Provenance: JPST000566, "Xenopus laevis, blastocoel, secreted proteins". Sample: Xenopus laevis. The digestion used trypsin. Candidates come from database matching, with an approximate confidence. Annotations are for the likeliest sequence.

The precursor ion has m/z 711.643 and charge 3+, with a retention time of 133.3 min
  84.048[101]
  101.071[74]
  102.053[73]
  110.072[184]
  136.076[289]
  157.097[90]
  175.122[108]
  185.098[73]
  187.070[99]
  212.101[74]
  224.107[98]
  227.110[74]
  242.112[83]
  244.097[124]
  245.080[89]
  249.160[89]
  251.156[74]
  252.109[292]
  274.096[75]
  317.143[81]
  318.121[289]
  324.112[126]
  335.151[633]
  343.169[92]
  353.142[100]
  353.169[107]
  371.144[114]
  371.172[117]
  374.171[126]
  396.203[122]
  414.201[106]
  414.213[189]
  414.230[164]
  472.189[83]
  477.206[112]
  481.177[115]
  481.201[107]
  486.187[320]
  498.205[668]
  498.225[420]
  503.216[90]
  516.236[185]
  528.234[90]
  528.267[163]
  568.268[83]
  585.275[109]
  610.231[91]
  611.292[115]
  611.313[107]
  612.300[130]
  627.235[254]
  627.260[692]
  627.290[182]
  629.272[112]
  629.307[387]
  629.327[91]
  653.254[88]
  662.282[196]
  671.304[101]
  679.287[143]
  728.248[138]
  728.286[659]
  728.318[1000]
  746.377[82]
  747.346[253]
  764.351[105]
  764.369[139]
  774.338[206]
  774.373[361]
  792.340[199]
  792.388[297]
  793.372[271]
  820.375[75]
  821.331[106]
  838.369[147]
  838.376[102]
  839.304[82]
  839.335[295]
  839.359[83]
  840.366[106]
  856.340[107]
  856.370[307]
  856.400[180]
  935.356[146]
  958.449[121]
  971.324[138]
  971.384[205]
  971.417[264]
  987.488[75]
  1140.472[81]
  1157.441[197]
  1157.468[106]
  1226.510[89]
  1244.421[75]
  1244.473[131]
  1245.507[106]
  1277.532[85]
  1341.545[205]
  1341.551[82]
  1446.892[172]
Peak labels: 175.122 y1 +R, 335.151 y2 +C[Carbamidomethyl], 498.205 y3 +Y, 627.260 y4 +E, 728.318 y5 +T, 856.370 y6 +Q, 971.384 y7 +D, 486.187 y7++, 1157.441 y9 +GE, 1244.473 y10 +S, 1341.545 y11 +P, 414.213 b3 +YIH, 528.267 b4 +N, 629.307 b5 +T, 792.388 b6 +Y, 1277.532 b11, 317.143 y2-H2O, 318.121 y2-NH3, 481.177 y3-NH3, 610.231 y4-NH3, 838.369 y6-H2O, 839.335 y6-NH3, 477.206 y7-H2O++, 1226.510 y10-H2O, 662.282 y11-H2O++, 396.203 b3-H2O, 611.292 b5-H2O, 612.300 b5-NH3, 774.373 b6-H2O, 958.449 b8-H2O, 249.160 a2, 764.369 a6, 187.070 internal GE, 224.107 internal PSG-H2O, 242.112 internal PSG, 244.097 internal DQ, 245.080 internal ED, 251.156 internal IH, 252.109 internal HN, 101.071 Imm-Q, 102.053 Imm-E, 110.072 Imm-H, 136.076 Imm-Y
Possible identities:
1) YIHNTYPSGEDQTEYC[Carbamidomethyl]R, probability 99%
PTMs: carbamidomethylation on C16
Explained intensity: 55%
Backbone bonds with an ion: 13 of 16
Stretches of unproven order: Y1-H3, G9-E10